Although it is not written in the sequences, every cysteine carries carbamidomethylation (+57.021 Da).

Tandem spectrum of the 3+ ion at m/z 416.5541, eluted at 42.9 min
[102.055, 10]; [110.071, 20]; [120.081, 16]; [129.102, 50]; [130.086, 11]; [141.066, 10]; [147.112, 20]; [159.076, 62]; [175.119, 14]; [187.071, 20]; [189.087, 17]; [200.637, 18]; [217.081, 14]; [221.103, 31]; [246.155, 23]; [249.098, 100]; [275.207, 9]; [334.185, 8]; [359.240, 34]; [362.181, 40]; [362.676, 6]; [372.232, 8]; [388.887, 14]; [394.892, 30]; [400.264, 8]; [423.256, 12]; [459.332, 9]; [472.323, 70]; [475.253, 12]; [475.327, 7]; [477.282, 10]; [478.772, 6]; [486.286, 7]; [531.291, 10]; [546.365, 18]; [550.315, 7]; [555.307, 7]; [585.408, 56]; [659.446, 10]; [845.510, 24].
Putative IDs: {"DASEGEIASLKK": "99%"}
Modified residues: none
Precursor error: -0.0 ppm
Measured neutral mass: 1246.640 Da
Assignments:
147.11 → y1+ +K
275.21 → y2+ +K
475.33 → y4+ +SL
546.37 → y5+ +A
659.45 → y6+ +I
845.51 → y8+ +GE
423.26 → y8++
531.29 → y10++ +SE
187.07 → b2+ +DA
129.10 → y1-H2O+
130.09 → y1-NH3+
478.77 → y9-H2O++
159.08 → a2+
102.06 → E immonium

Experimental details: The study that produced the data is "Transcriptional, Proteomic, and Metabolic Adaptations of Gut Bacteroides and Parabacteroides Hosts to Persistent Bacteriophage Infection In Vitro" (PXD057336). The protease here was trypsin. Spectra were acquired by HCD fragmentation; the instrument was Orbitrap Exploris 480.